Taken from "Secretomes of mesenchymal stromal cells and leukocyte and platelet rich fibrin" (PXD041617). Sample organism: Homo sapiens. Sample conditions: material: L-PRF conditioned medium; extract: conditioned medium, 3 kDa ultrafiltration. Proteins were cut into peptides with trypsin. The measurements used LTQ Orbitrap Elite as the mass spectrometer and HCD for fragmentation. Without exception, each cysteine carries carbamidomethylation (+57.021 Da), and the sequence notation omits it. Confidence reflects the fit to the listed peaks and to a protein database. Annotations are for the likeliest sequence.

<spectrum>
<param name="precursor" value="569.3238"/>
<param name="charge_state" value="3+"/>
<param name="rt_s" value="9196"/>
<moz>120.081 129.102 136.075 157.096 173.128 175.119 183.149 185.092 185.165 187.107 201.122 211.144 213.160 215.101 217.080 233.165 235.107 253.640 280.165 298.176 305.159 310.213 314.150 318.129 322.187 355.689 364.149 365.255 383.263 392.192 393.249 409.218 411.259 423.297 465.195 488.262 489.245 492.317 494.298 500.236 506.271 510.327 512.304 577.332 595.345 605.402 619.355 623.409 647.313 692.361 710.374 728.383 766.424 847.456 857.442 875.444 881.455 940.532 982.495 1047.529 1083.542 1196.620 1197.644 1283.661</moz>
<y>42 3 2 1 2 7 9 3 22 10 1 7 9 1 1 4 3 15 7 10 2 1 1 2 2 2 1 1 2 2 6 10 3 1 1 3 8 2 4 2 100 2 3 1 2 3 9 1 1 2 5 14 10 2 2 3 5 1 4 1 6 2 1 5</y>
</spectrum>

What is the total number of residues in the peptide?
It has 15 residues.

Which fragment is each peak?
y1 +R 175.119 | y2 +F 322.187 | y3 +S 409.218 | y4 +P 506.271 | y4^2 253.640 | y5 +I 619.355 | y6 +F 766.424 | y7 +D 881.455 | y8 +T 982.495 | y9 +T 1083.542 | y10 +I 1196.620 | y11 +S 1283.661 | b2 +VL 213.160 | b3 +P 310.213 | b4 +L 423.297 | b5 +S 510.327 | b6 +I 623.409 | b9 +TTD 940.532 | y2-NH3 305.159 | y3-NH3 392.192 | y4-H2O 488.262 | y4-NH3 489.245 | b5-H2O 492.317 | b6-H2O 605.402 | a2 185.165 | internal PS-CO 157.096 | internal LS-CO 173.128 | internal LP-CO 183.149 | internal PS 185.092 | internal LS 201.122 | internal LP 211.144 | internal TD 217.080 | internal SF 235.107 | internal PLS-H2O 280.165 | internal PLS 298.176 | internal TTD 318.129 | internal TDF 364.149 | internal LPLS 411.259 | internal TTDF 465.195 | internal PLSIT 512.304 | imm F 120.081

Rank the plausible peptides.
VLPLSITTDFIPSFR, 99%

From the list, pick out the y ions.
y1, y2, y3, y4, y5, y6, y7, y8, y9, y10 and y11.

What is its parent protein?
Complement C3 (C3, P01024), residues 516 to 530.